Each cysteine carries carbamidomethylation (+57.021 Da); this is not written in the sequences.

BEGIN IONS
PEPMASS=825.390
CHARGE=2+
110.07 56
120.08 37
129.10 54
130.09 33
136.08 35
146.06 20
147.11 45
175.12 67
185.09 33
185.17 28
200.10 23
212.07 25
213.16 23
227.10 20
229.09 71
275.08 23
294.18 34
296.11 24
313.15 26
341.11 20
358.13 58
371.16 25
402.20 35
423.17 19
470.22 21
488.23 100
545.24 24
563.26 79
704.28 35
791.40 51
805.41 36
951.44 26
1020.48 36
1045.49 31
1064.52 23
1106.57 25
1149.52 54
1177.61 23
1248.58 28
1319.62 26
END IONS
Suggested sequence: TTQAVESALADGW[Oxidation]ER [about even, 40%]
Peak annotations: 175.12 y1; 185.09 b2-H2O; 313.15 b3-H2O; 402.20 b4; 488.23 y3-H2O; 545.24 y4-H2O; 563.26 y4; 1020.48 y9; 1149.52 y10; 1248.58 y11; 1319.62 y12

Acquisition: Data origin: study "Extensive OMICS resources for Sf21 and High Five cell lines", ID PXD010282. The study covers Spodoptera frugiperda and Trichoplusia ni. Proteolysis was carried out with trypsin. Fragments with a clear isotope pattern were recalculated as singly charged ions.